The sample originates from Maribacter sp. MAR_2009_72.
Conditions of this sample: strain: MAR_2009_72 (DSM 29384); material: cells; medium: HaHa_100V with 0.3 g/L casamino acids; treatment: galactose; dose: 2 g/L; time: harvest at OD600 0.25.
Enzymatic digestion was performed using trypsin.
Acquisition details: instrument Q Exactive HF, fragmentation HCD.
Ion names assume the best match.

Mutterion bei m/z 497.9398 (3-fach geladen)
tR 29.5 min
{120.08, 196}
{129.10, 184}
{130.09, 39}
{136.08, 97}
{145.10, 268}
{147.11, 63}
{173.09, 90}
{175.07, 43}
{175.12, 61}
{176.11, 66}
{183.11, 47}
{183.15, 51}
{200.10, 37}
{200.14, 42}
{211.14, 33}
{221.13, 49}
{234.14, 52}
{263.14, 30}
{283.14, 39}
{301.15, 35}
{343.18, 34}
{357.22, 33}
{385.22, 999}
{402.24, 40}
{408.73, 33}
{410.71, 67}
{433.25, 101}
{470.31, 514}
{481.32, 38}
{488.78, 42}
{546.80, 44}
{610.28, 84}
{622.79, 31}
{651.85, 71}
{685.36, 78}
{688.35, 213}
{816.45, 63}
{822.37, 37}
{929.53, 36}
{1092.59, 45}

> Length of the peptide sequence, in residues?
13 residues long.

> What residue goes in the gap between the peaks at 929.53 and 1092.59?
Gap: 163.06 | Match: tyrosine (Y) | Residue mass: 163.06

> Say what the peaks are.
147.11: y_1 +K | 234.14: y_2 +S | 688.35: y_6 | 816.45: y_7 +K | 408.73: y_7++ | 929.53: y_8 +L | 1092.59: y_9 +Y | 546.80: y_9++ | 173.09: b_2 +TA | 301.15: b_3 +Q | 129.10: y_1-H2O | 130.09: y_1-NH3 | 651.85: y_11-NH3++ | 145.10: a_2 | 136.08: immonium Y

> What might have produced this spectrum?
TAQVYLKPEEVSK
Probability correct: 0.99